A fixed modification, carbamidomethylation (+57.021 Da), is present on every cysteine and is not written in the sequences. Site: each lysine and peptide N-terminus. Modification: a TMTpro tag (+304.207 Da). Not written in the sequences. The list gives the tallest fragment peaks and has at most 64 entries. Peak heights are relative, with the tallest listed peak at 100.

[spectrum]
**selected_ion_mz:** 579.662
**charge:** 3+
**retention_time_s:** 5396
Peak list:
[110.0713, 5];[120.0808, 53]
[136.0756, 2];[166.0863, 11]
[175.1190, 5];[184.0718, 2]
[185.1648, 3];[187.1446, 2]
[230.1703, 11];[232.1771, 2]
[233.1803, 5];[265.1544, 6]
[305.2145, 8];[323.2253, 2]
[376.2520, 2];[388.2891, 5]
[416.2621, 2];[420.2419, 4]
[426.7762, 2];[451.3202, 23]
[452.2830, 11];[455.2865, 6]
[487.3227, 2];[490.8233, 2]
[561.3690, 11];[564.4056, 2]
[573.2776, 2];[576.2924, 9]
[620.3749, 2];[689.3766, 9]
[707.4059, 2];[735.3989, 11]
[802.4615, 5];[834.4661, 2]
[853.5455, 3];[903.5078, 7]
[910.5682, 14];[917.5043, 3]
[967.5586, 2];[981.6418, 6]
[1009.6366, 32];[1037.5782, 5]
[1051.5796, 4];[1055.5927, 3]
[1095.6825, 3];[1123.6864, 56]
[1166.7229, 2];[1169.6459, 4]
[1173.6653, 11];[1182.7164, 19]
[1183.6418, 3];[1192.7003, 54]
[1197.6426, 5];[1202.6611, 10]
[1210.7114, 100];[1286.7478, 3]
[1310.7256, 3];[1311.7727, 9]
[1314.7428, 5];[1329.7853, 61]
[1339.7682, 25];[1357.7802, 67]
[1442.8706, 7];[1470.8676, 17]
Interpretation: FPGEVTLLCGIAR (good)
Molecular formula: C72[13C]7H130N18[15N]2O21S; Intensity explained: 16%; Bond coverage: 8 of 12; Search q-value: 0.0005; Protein match: Tetratricopeptide repeat domain 8 (Ttc8, A0A8I5ZJC8); Residues: 329-341; Taxon: Rattus norvegicus; Observed mass: 1735.964 Da
Marked peaks:
175.12 → y1+
416.26 → y4+
576.29 → y5+
689.38 → y6+
802.46 → y7+
903.51 → y8+
452.28 → b1+
735.40 → b4+
834.47 → b5+
917.50 → b6-H2O+
707.41 → a4+
120.08 → imm(F)
305.21 → cleaved tag

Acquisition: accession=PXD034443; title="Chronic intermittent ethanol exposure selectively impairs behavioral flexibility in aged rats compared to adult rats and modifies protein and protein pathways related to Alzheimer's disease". The sample originates from Rattus norvegicus. Experimental condition: material: hippocampus; time: young adult (8 weeks old at start); tmt mix: ethanol gavage and water gavage rats; fraction: 13. The proteins were cleaved with trypsin. Measured on Q Exactive HF.